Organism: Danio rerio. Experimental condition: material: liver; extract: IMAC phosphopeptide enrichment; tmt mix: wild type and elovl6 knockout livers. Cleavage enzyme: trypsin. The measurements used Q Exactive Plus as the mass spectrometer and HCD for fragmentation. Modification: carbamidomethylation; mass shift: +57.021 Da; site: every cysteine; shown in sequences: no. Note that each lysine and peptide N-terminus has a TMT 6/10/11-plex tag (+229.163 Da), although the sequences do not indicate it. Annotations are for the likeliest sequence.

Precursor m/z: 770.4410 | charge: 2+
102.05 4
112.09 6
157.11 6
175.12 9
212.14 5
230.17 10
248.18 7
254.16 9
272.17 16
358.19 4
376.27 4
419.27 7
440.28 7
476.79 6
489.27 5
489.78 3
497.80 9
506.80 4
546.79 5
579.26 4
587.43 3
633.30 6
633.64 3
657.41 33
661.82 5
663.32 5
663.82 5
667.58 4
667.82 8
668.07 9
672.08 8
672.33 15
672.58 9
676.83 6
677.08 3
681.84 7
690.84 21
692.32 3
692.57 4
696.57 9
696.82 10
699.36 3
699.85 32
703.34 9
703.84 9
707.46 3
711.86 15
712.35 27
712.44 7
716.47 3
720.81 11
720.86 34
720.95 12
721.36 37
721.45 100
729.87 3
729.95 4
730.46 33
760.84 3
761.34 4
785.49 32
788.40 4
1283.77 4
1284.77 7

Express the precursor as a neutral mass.
Evaluating 2 × (m/z − 1.00728) gives 1538.867 Da.

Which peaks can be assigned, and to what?
376.27 y1 +K, 657.41 y4 +PPS, 587.43 b1 +K, 716.47 b2 +E, 785.49 b3-H3PO4, 721.45 precursor-H3PO4++, 102.05 imm(E), 230.17 tag ion

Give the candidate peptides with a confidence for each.
KES[Phospho]PPSK - 90%

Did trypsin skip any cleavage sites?
1 in total, after K1.

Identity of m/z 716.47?
m/z 716.47 is labelled b2, which refers to the first 2 residues (KE), charge 1+.

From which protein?
Nuclear casein kinase and cyclin-dependent kinase substrate 1 (nucks1a, Q66I37), residues 271 to 277.

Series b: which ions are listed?
b1 and b2.